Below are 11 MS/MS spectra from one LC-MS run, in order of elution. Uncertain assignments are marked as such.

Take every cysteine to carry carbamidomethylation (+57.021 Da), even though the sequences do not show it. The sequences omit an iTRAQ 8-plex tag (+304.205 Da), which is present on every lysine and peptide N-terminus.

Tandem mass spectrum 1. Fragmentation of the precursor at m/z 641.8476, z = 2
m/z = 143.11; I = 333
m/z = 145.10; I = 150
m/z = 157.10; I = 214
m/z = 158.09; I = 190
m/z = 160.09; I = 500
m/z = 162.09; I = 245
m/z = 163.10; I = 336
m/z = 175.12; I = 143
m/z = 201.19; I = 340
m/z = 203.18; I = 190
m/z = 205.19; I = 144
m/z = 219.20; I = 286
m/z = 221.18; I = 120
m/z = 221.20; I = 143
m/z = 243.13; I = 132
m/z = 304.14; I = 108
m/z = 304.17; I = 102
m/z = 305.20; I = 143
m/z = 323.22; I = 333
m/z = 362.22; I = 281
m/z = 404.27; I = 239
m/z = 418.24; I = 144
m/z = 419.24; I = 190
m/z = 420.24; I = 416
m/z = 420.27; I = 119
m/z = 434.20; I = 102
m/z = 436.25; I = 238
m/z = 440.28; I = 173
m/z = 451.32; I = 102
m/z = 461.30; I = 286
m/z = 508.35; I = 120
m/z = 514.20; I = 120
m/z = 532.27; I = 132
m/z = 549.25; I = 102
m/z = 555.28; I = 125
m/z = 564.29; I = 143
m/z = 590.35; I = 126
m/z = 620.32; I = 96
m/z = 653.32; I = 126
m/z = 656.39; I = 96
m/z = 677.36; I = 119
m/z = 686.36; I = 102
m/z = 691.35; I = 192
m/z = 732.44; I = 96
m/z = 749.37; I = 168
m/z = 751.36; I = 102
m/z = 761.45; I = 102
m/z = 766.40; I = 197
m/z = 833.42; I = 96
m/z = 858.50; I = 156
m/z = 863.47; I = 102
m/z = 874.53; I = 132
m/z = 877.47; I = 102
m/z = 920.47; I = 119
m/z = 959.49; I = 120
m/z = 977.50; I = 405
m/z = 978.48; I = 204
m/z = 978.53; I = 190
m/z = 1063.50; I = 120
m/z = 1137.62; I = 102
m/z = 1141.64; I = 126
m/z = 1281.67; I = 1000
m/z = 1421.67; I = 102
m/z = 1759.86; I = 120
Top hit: not identified

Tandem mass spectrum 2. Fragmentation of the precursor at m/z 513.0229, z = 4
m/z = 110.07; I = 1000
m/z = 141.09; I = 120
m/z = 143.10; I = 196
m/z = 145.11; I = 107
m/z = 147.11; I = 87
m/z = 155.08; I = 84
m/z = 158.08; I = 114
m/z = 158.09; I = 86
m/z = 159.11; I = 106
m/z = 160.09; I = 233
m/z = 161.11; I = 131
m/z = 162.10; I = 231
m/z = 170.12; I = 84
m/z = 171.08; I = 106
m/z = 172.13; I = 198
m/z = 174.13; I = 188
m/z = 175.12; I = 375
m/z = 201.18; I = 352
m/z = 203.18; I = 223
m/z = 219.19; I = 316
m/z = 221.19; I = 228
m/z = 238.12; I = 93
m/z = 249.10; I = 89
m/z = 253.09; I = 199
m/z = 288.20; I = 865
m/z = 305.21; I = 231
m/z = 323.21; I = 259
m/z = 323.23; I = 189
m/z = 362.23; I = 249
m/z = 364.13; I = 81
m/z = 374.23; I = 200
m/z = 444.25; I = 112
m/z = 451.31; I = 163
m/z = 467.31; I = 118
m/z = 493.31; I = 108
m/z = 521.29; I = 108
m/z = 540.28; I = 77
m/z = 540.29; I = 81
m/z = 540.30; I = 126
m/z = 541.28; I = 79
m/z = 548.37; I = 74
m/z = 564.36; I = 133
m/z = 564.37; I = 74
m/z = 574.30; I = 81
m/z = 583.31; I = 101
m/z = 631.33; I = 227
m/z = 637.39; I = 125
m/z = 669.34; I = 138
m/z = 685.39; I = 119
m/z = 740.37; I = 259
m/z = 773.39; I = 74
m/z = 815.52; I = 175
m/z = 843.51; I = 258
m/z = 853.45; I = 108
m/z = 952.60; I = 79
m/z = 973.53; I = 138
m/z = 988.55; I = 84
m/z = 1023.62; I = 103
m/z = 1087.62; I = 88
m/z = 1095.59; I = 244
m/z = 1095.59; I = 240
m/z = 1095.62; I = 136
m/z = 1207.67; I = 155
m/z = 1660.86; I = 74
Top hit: no peptide assigned

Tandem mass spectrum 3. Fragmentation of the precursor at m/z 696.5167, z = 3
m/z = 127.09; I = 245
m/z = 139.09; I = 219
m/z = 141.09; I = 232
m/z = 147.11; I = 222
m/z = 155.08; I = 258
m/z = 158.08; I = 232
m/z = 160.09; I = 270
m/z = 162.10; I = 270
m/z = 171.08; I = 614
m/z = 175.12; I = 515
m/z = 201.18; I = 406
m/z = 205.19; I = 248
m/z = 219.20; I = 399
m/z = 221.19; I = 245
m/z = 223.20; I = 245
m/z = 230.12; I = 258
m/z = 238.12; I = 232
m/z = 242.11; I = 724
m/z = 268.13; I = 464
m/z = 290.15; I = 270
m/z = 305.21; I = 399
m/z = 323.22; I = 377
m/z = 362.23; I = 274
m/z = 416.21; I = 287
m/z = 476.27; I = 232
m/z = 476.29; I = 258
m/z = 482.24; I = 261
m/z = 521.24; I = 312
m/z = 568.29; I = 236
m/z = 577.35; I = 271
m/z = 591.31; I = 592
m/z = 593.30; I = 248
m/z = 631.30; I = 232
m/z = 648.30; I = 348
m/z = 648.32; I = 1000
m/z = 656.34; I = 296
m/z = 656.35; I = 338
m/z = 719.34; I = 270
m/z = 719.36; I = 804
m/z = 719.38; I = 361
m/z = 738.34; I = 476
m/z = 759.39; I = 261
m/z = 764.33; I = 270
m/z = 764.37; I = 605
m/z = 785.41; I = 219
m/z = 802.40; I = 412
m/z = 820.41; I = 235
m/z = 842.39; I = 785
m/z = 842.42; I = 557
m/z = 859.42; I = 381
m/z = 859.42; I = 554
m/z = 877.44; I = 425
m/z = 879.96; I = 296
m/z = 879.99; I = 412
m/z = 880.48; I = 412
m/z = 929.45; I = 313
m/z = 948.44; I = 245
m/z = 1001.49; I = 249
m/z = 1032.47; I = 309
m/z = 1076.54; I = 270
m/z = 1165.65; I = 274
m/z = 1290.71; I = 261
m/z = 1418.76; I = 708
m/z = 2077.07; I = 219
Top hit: unassigned

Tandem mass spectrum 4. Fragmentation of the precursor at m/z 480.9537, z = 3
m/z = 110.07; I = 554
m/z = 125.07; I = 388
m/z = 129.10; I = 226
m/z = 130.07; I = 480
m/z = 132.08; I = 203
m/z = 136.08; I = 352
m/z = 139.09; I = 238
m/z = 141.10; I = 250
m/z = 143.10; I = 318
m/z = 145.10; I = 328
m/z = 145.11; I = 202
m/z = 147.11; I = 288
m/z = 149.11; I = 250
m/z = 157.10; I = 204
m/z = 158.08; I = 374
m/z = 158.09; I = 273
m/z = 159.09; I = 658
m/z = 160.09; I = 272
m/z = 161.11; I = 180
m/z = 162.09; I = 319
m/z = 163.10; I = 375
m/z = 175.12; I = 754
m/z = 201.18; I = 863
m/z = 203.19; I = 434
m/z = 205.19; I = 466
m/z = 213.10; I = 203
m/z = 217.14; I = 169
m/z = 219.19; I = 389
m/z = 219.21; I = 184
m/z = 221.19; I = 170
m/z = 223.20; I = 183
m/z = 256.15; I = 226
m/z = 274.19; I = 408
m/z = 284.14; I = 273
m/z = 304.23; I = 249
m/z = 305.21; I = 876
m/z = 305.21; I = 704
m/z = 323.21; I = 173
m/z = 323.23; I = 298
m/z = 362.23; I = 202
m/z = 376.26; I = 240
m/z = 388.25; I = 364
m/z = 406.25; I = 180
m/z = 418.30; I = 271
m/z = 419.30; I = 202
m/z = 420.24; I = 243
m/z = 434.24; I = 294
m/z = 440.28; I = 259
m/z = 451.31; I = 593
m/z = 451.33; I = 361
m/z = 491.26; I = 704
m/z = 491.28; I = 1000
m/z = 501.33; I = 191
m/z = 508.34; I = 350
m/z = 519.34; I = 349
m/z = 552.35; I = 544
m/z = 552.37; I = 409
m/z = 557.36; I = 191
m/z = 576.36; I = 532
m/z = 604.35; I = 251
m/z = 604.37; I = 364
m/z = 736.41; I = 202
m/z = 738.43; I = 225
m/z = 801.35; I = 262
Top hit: TIVWEGK
Match probability: 30%
Other candidates: other, 70%
Identified fragments:
ion	m/z
tag ion	305.21
imm W	159.09
y_1	451.31
y_2	508.34
b_2	519.34
b_2-H2O	501.33
b_1	406.25

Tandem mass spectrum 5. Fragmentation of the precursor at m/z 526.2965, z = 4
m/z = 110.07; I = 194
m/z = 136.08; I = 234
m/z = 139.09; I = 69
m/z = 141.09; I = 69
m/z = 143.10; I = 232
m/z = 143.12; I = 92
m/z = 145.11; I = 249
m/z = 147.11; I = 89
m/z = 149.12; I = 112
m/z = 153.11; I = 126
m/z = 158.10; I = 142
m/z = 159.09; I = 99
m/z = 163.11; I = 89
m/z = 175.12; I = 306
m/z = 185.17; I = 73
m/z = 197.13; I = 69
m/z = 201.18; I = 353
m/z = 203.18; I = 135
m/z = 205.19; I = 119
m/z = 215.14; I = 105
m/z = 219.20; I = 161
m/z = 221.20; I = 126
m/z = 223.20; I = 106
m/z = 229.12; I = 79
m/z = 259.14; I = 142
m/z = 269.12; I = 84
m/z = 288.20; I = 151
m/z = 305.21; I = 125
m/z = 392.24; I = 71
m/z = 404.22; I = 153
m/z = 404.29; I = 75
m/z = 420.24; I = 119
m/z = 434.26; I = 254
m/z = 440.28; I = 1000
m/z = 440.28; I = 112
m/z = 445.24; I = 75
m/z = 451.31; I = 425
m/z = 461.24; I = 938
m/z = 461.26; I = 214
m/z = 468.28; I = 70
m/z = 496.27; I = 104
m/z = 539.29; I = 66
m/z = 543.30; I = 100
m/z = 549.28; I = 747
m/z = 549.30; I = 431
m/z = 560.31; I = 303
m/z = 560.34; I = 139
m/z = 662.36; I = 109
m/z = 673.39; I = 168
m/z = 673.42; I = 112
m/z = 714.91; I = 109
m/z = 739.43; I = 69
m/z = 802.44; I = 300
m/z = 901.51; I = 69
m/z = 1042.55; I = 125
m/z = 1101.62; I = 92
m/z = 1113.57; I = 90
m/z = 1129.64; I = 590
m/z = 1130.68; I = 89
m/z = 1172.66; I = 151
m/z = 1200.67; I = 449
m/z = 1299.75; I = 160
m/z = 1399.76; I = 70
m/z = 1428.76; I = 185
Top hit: PTGLPAAAFLSLCPRAR
Match probability: 25%
Other candidates: SYFLSAPAAEVNPK, 10%; other, 65%
Another sequence also explains some of the peaks.
Identified fragments, taking the likeliest candidate:
ion	m/z
y_1	175.12
y_9^2	560.31
y_10-H2O	1172.66
b_3	560.34
b_4	673.42

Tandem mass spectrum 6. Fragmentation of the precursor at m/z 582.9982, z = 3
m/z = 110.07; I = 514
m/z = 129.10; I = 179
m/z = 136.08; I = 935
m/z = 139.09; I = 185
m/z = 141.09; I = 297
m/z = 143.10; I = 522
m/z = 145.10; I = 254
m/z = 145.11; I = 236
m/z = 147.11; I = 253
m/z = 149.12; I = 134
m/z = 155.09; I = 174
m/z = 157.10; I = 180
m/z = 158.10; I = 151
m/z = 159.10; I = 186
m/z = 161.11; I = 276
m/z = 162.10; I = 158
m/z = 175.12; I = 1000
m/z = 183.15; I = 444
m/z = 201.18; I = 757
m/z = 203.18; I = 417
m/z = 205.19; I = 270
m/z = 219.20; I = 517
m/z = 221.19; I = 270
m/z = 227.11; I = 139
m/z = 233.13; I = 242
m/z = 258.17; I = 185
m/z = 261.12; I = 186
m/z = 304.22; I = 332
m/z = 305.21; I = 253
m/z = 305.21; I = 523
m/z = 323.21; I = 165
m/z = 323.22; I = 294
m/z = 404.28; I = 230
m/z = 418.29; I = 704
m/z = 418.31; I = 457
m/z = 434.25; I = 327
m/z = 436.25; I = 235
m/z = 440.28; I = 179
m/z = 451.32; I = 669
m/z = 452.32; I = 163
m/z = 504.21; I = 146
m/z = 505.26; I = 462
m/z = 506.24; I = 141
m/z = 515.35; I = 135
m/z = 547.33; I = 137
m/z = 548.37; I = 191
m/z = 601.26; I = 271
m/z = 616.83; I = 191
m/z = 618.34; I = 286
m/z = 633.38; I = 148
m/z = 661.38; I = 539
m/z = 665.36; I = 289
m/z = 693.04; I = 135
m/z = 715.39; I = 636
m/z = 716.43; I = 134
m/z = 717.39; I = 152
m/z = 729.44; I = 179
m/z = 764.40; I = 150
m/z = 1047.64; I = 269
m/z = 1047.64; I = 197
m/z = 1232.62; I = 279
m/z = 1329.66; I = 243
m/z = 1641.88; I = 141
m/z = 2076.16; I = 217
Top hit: LPPGFSDVDALRR
Match probability: 55%
Other candidates: other, 45%
Identified fragments:
ion	m/z
y_1	175.12
b_1	418.29
tag ion	305.21
y_12^2	665.36
y_11	1232.62
y_11^2	616.83
y_4^2	258.17
y_6	729.44
y_1-NH3	158.10
b_2	515.35

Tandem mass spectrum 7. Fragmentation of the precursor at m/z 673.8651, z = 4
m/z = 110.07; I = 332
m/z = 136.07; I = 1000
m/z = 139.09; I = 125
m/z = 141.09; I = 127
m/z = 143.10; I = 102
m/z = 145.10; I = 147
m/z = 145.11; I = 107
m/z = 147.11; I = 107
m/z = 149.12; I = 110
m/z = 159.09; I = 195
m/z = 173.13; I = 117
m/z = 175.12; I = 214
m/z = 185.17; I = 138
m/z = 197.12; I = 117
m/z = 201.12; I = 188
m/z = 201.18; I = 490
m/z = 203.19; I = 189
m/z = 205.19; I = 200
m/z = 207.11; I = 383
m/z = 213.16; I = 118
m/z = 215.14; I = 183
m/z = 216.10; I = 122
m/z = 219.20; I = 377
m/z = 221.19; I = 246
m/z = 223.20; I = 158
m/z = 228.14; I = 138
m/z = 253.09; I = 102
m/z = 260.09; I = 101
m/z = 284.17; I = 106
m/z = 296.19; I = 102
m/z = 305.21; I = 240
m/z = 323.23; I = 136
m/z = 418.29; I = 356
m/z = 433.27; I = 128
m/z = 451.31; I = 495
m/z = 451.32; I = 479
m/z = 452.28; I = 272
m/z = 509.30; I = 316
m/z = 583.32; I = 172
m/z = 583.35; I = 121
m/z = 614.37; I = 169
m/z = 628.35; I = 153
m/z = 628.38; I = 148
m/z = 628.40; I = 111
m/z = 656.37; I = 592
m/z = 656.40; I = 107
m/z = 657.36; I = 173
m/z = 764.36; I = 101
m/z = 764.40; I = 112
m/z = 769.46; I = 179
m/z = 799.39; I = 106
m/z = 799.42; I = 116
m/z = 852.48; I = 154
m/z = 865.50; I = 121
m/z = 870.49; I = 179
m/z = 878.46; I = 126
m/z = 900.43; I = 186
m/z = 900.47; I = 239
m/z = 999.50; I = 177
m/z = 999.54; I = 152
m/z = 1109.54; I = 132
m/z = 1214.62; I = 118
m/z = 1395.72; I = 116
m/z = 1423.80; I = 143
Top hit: FGFLTVTNLGVENMNHYK
Match probability: 90%
Calculated mass: 2691.4304 Da
Backbone bonds with an ion: 9 of 17
Identified fragments:
ion	m/z
imm Y	136.07
b_3	656.37
y_1	451.32
imm H	110.07
b_2	509.30
b_1	452.28
b_4	769.46
b_5	870.49
y_2	614.37
b_5-H2O	852.48
a_3	628.38
y_4	865.50
y_9	1395.72

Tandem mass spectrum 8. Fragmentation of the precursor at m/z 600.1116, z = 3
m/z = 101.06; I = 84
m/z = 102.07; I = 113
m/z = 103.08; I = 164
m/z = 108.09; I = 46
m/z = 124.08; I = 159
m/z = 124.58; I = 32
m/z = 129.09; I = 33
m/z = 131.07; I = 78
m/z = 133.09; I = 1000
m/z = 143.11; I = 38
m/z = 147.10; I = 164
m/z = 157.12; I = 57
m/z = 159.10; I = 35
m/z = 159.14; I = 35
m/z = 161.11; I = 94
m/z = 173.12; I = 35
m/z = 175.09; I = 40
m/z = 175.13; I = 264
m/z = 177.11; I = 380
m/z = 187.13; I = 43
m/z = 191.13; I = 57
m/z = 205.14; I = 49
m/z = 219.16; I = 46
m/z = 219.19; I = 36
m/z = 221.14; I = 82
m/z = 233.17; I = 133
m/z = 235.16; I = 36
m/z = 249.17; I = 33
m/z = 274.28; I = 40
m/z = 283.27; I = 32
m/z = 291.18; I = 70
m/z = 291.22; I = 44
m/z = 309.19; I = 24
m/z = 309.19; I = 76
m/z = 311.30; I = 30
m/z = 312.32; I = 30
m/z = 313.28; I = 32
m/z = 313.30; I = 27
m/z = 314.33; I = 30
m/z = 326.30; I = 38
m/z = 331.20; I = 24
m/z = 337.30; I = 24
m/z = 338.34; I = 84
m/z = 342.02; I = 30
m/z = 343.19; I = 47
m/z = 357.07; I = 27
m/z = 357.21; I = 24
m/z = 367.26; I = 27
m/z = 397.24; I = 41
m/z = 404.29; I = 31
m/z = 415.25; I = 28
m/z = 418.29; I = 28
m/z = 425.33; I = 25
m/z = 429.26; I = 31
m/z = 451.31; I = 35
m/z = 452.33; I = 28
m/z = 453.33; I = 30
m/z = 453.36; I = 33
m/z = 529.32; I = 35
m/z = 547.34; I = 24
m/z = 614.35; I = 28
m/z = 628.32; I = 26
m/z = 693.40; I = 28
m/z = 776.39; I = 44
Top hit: unidentified

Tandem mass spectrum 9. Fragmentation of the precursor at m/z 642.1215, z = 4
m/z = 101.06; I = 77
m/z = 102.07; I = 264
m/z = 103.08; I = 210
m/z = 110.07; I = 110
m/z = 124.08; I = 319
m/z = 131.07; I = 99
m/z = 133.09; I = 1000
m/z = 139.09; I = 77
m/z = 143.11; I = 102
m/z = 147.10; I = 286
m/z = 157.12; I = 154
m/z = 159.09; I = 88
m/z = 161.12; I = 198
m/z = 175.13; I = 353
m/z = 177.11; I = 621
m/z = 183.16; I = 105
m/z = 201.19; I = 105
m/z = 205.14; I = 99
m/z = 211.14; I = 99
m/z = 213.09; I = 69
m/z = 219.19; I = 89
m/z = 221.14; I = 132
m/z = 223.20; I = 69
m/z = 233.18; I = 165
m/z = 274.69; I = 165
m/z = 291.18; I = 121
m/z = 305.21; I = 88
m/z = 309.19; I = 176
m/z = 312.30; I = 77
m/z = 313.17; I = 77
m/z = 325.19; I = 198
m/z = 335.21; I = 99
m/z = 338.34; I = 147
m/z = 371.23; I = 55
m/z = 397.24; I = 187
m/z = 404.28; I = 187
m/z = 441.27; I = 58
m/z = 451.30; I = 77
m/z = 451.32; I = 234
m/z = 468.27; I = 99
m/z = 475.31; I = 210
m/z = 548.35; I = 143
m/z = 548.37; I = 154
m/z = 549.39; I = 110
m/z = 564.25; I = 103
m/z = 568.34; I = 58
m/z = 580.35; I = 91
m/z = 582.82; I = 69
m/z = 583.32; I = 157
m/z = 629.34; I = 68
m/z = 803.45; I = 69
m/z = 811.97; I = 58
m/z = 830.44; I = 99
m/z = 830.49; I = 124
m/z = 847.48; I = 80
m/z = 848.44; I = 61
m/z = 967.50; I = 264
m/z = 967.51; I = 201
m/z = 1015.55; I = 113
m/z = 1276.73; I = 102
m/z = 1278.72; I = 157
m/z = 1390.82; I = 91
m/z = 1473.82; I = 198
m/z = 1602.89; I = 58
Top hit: no confident match

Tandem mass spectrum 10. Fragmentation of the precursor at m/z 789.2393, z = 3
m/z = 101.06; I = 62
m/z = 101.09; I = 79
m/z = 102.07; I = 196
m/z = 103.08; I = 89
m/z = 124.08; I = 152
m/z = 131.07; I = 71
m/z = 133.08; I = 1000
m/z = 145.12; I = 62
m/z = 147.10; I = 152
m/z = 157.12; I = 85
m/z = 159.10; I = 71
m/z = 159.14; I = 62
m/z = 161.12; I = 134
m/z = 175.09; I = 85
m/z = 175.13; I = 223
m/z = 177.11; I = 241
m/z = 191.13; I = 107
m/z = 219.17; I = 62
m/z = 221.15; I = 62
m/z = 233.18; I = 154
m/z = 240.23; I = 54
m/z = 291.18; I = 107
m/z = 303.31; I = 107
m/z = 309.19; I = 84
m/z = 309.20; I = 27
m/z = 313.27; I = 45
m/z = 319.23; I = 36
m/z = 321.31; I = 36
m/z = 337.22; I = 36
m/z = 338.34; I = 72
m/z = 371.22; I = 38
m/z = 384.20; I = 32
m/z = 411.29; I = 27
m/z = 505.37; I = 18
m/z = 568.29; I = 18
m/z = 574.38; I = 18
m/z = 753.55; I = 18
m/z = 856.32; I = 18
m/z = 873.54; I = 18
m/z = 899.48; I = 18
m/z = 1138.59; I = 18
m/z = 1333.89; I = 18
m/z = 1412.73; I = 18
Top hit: no confident match

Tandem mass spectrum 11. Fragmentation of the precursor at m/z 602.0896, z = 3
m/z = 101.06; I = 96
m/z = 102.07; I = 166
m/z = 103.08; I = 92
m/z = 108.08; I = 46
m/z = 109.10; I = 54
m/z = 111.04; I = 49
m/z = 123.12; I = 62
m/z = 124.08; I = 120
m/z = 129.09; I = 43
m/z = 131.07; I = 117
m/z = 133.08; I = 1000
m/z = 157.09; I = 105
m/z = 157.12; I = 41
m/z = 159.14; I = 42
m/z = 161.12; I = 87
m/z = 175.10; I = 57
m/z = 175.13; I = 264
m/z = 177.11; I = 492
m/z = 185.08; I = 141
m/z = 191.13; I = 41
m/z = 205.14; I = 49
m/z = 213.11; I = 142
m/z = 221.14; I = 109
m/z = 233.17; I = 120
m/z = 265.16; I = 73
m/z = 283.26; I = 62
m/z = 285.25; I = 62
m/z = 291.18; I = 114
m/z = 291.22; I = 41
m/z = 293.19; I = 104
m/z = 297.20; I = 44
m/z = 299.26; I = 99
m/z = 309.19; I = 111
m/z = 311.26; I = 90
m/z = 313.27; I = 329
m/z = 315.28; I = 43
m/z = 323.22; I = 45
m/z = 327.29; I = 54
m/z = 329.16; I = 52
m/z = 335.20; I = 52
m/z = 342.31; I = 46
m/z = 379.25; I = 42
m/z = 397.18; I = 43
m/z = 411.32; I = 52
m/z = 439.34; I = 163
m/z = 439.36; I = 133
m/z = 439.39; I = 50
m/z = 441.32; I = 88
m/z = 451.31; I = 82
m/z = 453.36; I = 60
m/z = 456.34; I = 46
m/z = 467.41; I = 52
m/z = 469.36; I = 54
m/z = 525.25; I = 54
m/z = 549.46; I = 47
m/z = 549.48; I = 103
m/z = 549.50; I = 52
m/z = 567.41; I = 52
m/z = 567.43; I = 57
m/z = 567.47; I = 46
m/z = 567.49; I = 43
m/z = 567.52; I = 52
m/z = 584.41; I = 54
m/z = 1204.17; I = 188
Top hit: no reliable match

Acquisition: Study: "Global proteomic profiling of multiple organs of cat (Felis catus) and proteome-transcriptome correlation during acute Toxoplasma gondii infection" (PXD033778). The sample was obtained from Felis catus. Recorded for this sample: time: 7 days post-infection. Peptides were produced with trypsin as the protease. Data acquired on TripleTOF 5600.